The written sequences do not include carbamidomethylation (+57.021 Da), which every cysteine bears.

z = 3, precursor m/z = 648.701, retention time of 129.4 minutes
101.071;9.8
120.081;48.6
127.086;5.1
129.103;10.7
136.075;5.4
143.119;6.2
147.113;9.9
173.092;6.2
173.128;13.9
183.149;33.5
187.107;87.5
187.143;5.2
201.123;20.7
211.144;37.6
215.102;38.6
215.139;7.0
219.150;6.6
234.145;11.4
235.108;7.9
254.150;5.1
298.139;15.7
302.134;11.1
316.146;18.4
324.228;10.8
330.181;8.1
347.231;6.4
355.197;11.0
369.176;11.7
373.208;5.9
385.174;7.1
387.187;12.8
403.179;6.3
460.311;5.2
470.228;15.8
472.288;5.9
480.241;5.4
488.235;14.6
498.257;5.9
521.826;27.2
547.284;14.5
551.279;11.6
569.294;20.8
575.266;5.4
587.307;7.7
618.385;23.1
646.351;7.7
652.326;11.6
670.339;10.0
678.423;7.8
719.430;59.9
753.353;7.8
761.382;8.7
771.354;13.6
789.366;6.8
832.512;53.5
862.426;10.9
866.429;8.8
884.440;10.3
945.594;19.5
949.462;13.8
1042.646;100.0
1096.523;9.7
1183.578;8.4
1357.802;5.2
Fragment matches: y1 = 147.113, y2 = 234.145, y3 = 347.231, y4 = 460.311, y6 = 618.385, y7 = 719.430, y8 = 832.512, y9 = 945.594, y10 = 1042.646, y10^2 = 521.826, y13 = 1357.802, b2 = 215.102, b3 = 316.146, b4 = 387.187, b5 = 488.235, b6 = 587.307, b8 = 789.366, y1-18 = 129.103, b3-18 = 298.139, b4-18 = 369.176, b5-18 = 470.228, b6-18 = 569.294, b8-18 = 771.354, b9-18 = 884.440, a2 = 187.107, int. TA = 173.092, int. IP-28 = 183.149, int. IT-28 = 187.143, int. IP = 211.144, int. IT = 215.139, int. VDS = 302.134, int. IPL = 324.228, int. VTAT = 373.208, int. TVDS = 403.179
Peptide call: DVTATVDSIPLITASILSK
Assignment confidence: 99%
Molecular formula: C86H150N20O30
Matched intensity: 70%
Bond coverage: 15 of 18
Measured neutral mass: 1943.081 Da
Order not shown by the fragments: D1-V2, D7-S8, A14-S15
Looks chimeric with: LSFSTDVGESVR (2+), giving b2 = 201.123, y5 = 547.284, y6 = 646.351, y7 = 761.382, y8 = 862.426, y9 = 949.462, y10 = 1096.523

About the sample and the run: The proteins had been digested by trypsin. Data were collected with HCD fragmentation on Orbitrap Exploris 480.